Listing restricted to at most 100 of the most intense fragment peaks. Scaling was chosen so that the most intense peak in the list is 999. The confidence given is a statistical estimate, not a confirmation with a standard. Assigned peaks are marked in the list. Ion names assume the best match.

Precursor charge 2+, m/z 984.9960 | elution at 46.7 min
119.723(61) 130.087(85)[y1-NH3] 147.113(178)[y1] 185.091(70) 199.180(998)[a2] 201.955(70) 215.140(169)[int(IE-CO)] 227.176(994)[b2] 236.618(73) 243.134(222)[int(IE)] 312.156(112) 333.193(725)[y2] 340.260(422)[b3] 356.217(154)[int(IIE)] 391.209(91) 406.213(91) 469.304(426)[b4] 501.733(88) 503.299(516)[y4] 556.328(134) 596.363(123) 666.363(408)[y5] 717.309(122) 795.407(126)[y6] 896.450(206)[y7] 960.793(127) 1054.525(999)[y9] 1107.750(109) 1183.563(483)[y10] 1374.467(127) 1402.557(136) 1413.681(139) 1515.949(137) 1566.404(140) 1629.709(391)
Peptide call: IIIESTEEGTTEYGLWK
Posterior probability: 0.99
Competing matches: nothing close
Modifications: none
Mass error: +2.4 ppm
Explained intensity: 75%
Bond coverage: 11 of 16
Protein's organism: Homo sapiens
Precursor neutral mass: 1967.977 Da
Order not fixed by the main ion series: S5-E7, G9-T10, G14-L15

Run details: Organism(s): Homo sapiens. Fragmented by HCD.